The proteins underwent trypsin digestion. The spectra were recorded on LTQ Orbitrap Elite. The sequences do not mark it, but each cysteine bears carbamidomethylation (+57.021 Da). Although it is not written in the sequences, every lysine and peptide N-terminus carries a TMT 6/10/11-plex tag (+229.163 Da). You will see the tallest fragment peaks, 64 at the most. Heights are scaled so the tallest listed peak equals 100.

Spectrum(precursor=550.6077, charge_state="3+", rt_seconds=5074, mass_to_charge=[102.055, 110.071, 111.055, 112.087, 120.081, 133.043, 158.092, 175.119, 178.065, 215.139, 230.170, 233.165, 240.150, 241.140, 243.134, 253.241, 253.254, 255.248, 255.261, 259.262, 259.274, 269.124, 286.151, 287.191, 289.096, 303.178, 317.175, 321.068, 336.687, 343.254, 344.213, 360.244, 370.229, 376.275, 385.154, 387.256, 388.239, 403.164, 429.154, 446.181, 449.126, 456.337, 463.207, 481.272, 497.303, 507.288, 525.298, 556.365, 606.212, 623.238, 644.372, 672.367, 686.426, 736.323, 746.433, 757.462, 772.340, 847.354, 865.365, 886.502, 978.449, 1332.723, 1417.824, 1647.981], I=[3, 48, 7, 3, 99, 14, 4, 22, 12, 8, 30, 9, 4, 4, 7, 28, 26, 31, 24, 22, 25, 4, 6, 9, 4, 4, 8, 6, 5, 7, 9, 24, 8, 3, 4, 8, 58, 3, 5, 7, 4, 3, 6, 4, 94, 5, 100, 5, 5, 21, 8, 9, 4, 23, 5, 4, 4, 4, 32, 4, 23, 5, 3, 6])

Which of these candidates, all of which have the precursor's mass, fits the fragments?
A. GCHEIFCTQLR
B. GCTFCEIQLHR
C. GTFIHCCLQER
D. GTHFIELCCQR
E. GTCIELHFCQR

D fits best.

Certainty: confident
Matched peaks:
- y1+, 175.12
- y2+, 303.18
- y3+, 463.21
- y4+, 623.24
- y5+, 736.32
- y6+, 865.37
- y7+, 978.45
- b1+, 287.19
- b2+, 388.24
- b3+, 525.30
- b4+, 672.37
- b4++, 336.69
- y1-NH3+, 158.09
- y2-NH3+, 286.15
- y3-NH3+, 446.18
- y4-NH3+, 606.21
- y6-H2O+, 847.35
- b2-H2O+, 370.23
- b3-H2O+, 507.29
- a2+, 360.24
- a3+, 497.30
- a4+, 644.37
- int. IE-CO, 215.14
- int. IE, 243.13
- int. CQ, 289.10
- int. CC, 321.07
- int. ELC-H2O, 385.15
- int. ELC, 403.16
- int. CCQ, 449.13
- E immonium, 102.06
- H immonium, 110.07
- R-NH3 immonium, 112.09
- F immonium, 120.08
- C(cam) immonium, 133.04
- whole tag, 230.17